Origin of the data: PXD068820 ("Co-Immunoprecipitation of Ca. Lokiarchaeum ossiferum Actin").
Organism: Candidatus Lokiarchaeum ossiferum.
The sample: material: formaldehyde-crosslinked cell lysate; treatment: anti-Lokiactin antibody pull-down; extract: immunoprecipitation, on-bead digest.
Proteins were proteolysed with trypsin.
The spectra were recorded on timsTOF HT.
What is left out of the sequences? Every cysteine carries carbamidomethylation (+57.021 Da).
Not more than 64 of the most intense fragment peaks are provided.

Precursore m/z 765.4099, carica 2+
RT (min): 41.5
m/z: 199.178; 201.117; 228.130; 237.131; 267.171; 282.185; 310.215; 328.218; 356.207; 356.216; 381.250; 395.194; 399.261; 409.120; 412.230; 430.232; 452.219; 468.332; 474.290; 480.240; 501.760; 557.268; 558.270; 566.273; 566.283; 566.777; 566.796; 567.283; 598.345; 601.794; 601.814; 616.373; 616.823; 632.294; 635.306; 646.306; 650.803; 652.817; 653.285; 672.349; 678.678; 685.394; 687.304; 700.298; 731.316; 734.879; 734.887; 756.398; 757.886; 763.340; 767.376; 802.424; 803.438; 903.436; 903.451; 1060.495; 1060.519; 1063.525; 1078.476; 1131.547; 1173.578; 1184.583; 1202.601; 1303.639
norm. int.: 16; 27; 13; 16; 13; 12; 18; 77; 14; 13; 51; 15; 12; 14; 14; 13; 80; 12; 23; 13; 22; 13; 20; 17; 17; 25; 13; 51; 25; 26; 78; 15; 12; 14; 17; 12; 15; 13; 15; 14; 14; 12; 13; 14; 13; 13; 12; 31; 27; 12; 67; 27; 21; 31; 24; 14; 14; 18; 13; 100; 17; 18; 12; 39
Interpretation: IITAPGTLEGGDVMR [0.90]
Calculated mass: 1528.7919 Da | Error: +8.7 ppm | Share of listed intensity explained: 31% | Bond coverage: 4 of 14 | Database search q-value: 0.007 | Taxon: Candidatus Lokiarchaeum | Residues the ladder does not order: P5-L8, E9-R15
Labelled peaks:
ion	m/z
a2	199.178
b3-H2O	310.215
b3	328.218
b4-H2O	381.250
b4	399.261
y9-H2O++	480.240
y11-H2O++	557.268
y11++	566.273
y12++	601.794
parent-H2O++	756.398
y7	763.340
y11	1131.547
y12-H2O	1184.583
y12	1202.601
y13	1303.639